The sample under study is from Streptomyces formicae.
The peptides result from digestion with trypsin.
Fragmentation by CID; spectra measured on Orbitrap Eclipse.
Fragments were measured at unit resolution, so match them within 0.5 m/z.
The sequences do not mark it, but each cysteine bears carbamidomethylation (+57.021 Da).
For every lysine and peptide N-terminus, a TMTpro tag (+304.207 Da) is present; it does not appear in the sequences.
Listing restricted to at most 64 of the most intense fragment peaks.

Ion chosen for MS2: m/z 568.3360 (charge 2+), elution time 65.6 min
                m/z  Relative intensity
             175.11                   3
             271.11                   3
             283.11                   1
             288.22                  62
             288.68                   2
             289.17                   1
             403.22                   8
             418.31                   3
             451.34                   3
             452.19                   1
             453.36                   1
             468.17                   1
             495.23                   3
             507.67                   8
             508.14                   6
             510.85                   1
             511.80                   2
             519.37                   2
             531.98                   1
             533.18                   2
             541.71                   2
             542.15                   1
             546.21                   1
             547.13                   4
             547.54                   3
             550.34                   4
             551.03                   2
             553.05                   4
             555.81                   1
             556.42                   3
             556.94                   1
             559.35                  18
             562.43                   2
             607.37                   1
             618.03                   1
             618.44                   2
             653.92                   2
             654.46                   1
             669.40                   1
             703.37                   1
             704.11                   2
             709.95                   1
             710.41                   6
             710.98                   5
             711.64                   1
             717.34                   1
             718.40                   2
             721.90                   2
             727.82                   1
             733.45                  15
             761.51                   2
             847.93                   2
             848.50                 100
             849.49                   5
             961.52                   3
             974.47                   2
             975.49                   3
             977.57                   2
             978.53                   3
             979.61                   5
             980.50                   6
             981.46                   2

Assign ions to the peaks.
y1 175.11, y2-NH3 271.11, y2 288.22, y3 403.22, b1 418.31, parent-H2O 2+ 559.35, b3 618.44, y6 718.40, b4 733.45, b5 848.50, b5 iso1 849.49, b6 961.52

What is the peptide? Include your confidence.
{"LTVDDLR": 0.99}